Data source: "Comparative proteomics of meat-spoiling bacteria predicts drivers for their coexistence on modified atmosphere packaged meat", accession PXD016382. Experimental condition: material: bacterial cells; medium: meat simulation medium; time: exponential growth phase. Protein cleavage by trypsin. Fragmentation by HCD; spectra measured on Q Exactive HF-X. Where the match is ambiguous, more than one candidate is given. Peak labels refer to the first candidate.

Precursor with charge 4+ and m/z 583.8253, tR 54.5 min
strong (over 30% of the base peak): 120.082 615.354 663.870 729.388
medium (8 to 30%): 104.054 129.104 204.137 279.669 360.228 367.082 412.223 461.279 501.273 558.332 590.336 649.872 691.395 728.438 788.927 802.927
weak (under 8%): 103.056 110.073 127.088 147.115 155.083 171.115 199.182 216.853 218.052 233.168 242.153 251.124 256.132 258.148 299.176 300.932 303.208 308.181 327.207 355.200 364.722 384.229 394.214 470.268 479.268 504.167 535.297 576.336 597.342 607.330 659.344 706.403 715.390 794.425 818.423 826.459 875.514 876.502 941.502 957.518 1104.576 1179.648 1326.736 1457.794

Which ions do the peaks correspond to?
104.05: Imm-M, 120.08: Imm-F, 127.09: internal GP-CO, 129.10: y(1)-H2O, 147.12: y(1), 155.08: internal GP, 171.12: internal GL, 204.14: y(2), 242.15: internal IGA, 256.13: internal GPT, 258.15: b(3), 279.67: y(6) 2+, 299.18: y(7)-H2O 2+, 303.21: y(3), 308.18: y(7) 2+, 355.20: internal PTGV, 360.23: y(4), 364.72: y(8) 2+, 412.22: internal PTGVG, 461.28: y(5), 501.27: b(5), 558.33: y(6), 590.34: b(12) 2+, 597.34: y(7)-H2O, 615.35: y(7), 663.87: b(13) 2+, 728.44: y(8), 729.39: b(14) 2+, 802.93: b(15) 2+, 875.51: y(9), 1326.74: b(13)

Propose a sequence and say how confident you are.
1. SGLKDPSRPIGAFMFLGPTGVGK	high, 99%

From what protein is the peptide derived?
ATP-dependent Clp protease ATP-binding subunit (KII88_06655, A0AB35FZZ1, Leuconostoc gelidum), residues 538 to 560; it is shared, with other genes numbering 1.

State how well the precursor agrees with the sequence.
Against the calculated m/z of 583.8175, the error is +13.3 ppm.

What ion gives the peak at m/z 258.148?
m/z 258.148 is assigned as b(3), that is, the first 3 residues (SGL), charge 1+.